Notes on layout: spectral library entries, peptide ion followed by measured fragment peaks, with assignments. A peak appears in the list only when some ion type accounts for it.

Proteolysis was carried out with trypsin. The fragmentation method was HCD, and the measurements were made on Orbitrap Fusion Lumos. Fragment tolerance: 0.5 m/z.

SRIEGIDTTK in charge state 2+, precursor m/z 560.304
227.17 11 b2-NH3
230.18 7 y2-H2O
244.15 9 b2
248.20 19 y2
349.26 38 y3
386.28 8 b7++
464.31 13 y4
486.28 16 b4
543.28 23 b5
551.55 56 p-H2O++
634.42 10 y6
656.42 22 b6
657.42 9 b6 isotope
763.41 5 y7
771.47 100 b7
772.46 39 b7 isotope
844.52 6 a8
854.51 17 b8-H2O
872.48 37 b8
873.44 18 b8 isotope
876.51 12 y8
877.55 8 y8 isotope
945.50 14 a9
955.51 14 b9-H2O
973.54 31 b9
974.53 21 b9 isotope
Assignment confidence: 99%

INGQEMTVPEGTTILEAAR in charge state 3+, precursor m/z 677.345
175.22 7 y1
300.25 7 y3-NH3
317.29 16 y3
385.29 10 a4
446.35 32 y4
447.35 7 y4 isotope
542.37 12 b5
559.40 76 y5
560.37 27 y5 isotope
579.60 100 y11++
629.27 8 y12++ or b12++
672.47 39 y6
756.40 20 b7-H2O
773.56 36 y7
855.51 15 b8-H2O
856.48 16 b8-NH3
873.50 15 b8 or y16++
874.54 19 y8
875.54 9 y8 isotope
913.61 9 y9-H2O
931.62 63 y9
932.58 31 y9 isotope
1042.62 9 y10-H2O
1060.66 31 y10
1061.64 16 y10 isotope
1139.64 26 b11-NH3 or y11-H2O
1157.73 69 y11
1158.66 44 y11 isotope
Assignment confidence: 99%